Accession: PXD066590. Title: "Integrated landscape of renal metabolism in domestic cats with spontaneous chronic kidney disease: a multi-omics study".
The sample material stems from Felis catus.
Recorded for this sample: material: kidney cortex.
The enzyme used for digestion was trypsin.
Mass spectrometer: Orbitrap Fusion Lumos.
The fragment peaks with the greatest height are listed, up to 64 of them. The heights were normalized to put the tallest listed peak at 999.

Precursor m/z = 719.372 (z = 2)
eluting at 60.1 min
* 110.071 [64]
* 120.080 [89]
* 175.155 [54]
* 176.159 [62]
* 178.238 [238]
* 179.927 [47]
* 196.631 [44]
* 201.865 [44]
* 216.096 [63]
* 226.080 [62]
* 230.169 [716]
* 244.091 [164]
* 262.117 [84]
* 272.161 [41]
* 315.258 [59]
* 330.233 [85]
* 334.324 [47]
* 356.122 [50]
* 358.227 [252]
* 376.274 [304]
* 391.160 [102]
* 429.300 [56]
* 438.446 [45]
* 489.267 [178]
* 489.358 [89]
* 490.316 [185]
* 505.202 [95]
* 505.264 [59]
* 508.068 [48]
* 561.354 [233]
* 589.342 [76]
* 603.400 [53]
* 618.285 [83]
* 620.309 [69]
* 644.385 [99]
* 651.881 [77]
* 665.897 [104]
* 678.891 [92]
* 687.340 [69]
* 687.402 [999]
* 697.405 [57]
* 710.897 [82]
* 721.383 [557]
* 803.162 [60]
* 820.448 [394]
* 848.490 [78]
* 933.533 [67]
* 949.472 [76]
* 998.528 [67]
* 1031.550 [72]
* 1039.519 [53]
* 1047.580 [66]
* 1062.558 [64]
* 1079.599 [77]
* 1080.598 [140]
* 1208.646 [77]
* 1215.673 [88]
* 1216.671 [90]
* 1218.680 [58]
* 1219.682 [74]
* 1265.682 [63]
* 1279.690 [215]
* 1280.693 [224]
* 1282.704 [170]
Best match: NEFNLVC[Carbamidomethyl]GQK[TMT6plex]
Certainty: 99%
Formula: C59[13C]4H101N16[15N]O19S
Intensity explained: 36%
Cleavages seen: 7 of 9
Protein's organism: Felis catus
Measured neutral mass: 1436.729 Da
Order not shown by the fragments: N1-E2, G8-Q9
Peaks accounted for: imm F = 120.080; a2 = 216.096; b2-H2O = 226.080; whole tag = 230.169; b2 = 244.091; y1 = 376.274; b3 = 391.160; b4 = 505.202; y3 = 561.354; b5 = 618.285; y4 = 721.383; y5 = 820.448; y6 = 933.533; y7 = 1047.580